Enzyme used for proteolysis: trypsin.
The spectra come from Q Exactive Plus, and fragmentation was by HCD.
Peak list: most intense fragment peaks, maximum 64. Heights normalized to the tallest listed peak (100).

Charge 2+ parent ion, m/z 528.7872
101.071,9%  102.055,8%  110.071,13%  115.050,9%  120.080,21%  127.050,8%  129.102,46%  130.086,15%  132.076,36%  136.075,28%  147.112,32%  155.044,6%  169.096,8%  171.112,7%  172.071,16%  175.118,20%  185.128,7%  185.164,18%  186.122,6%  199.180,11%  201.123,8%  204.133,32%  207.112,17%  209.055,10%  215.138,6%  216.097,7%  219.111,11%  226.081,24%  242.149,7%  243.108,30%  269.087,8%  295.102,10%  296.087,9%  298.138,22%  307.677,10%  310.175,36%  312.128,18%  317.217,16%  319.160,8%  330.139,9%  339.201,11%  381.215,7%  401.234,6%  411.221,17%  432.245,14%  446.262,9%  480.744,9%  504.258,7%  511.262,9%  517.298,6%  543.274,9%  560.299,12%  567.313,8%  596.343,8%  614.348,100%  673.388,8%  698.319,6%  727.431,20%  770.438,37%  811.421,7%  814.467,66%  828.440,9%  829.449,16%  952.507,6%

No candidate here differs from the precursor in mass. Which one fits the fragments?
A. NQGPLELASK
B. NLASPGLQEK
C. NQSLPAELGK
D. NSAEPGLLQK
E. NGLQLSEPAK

It's C: NQSLPAELGK. Ion types: b and y; matched: 3 for A, 3 for B, 11 for C, 1 for D and 2 for E.

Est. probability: 0.99
Marked peaks:
- 614.348: y6
- 814.467: y8
- 129.102: y1-18
- 204.133: y2
- 147.112: y1
- 243.108: b2
- 226.081: b2-17
- 298.138: PAE internal
- 727.431: y7
- 312.128: b3-18
- 411.221: LPAE internal
- 317.217: y3
- 130.086: y1-17
- 307.677: y6^2+
- 446.262: y4
- 101.071: Q immonium
- 330.139: b3
- 102.055: E immonium
- 596.343: y6-18
- 186.122: y2-18
- 517.298: y5